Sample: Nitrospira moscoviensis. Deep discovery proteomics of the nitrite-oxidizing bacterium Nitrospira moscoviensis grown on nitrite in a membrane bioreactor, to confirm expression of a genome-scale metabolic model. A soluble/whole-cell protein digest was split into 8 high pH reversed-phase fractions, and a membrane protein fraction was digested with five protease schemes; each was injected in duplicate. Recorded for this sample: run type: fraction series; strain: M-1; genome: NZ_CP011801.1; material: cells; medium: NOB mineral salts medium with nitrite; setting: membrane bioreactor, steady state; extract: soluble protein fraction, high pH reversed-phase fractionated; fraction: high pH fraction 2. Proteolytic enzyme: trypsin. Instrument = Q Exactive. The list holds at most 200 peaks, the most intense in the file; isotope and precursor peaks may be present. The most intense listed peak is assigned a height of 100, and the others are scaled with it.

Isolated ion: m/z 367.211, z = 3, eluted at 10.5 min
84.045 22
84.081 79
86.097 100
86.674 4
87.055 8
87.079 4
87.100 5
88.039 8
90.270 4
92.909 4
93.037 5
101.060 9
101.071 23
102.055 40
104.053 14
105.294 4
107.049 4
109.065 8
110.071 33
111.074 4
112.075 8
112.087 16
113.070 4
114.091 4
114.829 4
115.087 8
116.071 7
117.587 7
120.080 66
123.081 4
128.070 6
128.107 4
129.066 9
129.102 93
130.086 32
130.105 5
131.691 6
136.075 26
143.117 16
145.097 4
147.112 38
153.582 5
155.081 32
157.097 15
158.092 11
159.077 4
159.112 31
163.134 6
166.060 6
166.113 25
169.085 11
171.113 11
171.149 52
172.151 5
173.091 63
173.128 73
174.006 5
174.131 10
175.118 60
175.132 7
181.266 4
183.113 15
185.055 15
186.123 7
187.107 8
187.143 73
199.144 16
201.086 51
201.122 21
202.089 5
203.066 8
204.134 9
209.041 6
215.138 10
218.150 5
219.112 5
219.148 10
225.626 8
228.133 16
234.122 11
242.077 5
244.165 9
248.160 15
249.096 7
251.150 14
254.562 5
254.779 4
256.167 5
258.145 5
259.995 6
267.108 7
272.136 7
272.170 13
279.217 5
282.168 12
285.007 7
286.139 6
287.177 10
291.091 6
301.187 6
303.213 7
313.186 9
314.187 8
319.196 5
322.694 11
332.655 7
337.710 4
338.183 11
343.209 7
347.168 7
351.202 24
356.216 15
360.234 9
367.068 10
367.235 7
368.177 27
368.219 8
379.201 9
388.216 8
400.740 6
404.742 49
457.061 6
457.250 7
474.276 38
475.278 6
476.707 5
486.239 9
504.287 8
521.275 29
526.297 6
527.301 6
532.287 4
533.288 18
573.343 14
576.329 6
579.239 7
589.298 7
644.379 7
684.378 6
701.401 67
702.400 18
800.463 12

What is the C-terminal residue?
It is arginine (R).

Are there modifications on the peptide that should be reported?
No modification to report.

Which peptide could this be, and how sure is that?
1. AEVVGAVNGKR, 0.99

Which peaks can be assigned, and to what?
- imm E-H2O, 84.045
- imm K-NH3, 84.081
- imm N, 87.055
- imm E, 102.055
- imm R-NH3, 112.087
- y1-NH3, 158.092
- a2, 173.091
- y1, 175.118
- b2, 201.086
- b2 M+1, 202.089
- internal-VGA, 228.133
- internal-VVG, 256.167
- y5 2+, 287.177
- y2, 303.213
- y6 2+, 322.694
- y3-NH3, 343.209
- y7 2+, 351.202
- y3, 360.234
- y8 2+, 400.740
- y4-NH3, 457.250
- y4, 474.276
- y4 M+1, 475.278
- y5, 573.343
- y6, 644.379
- y7-NH3, 684.378
- y7, 701.401
- y7 M+1, 702.400
- y8, 800.463